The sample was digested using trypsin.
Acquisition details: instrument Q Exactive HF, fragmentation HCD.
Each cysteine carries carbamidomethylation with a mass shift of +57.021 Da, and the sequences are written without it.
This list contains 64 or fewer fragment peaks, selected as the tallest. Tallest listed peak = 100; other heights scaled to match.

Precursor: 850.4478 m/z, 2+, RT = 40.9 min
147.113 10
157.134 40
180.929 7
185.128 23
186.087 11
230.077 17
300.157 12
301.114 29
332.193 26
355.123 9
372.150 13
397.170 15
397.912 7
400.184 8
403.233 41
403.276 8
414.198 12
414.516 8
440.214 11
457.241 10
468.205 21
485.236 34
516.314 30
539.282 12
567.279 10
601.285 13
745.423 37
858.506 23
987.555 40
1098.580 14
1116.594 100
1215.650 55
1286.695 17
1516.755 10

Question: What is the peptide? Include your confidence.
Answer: {"ALDNAVEELTQIAGQK": 0.99}

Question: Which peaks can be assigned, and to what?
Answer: {"147.113": "y1+", "157.134": "a2+", "185.128": "b2+", "186.087": "NA internal", "230.077": "DN internal", "300.157": "b3+", "301.114": "DNA internal", "332.193": "y3+", "397.170": "b4-NH3+", "400.184": "DNAV internal", "403.233": "y4+", "414.198": "b4+", "457.241": "a5+", "468.205": "b5-NH3+", "485.236": "b5+", "516.314": "y5+", "567.279": "b6-NH3+", "745.423": "y7+", "858.506": "y8+", "987.555": "y9+", "1098.580": "y10-H2O+", "1116.594": "y10+", "1215.650": "y11+", "1286.695": "y12+"}

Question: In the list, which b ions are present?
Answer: b2, b3, b4 and b5.

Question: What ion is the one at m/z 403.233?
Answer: The peak at m/z 403.233 comes from y4+, that is, the last 4 residues (AGQK), charge 1+.

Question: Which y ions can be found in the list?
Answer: y1, y3, y4, y5, y7, y8, y9, y10, y11 and y12.